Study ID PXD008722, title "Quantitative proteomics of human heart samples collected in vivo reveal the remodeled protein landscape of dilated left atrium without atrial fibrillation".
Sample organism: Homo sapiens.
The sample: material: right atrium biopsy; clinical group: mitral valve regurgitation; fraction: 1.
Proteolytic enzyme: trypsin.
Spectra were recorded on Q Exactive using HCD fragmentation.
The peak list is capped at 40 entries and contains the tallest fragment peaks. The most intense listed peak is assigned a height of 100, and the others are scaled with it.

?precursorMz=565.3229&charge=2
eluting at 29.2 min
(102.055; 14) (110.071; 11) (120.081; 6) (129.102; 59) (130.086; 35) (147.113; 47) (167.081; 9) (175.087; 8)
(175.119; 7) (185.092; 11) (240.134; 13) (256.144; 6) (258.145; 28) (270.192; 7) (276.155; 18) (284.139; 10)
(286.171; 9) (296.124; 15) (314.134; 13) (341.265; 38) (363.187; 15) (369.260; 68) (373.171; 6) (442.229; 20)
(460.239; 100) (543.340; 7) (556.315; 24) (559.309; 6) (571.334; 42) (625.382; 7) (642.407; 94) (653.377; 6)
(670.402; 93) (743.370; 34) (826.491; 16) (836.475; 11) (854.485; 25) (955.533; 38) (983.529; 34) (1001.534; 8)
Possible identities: {"RLVW(ox)VPSEK": 0.90}
Modified residues: oxidation on W4
Calculated mass: 1128.6291 Da
Matched intensity: 92%
Protein: Myosin-11 (MYH11, P35749)
Position in protein: 34-42
Observed mass: 1128.631 Da
Fragment ions:
102.055: Imm-E
129.102: y1-H2O
130.086: y1-NH3
147.113: y1
167.081: internal PS-H2O
185.092: internal PS
258.145: y2-H2O
270.192: b2
276.155: y2
286.171: b4 2+
296.124: internal PSE-H2O
314.134: internal PSE
341.265: a3
363.187: y3
369.260: b3
442.229: y4-H2O
460.239: y4
543.340: a4
556.315: p-H2O 2+
559.309: y5
571.334: b4
642.407: a5
653.377: b5-NH3
670.402: b5
743.370: y6-H2O
826.491: a7
836.475: b7-H2O
854.485: b7
955.533: a8
983.529: b8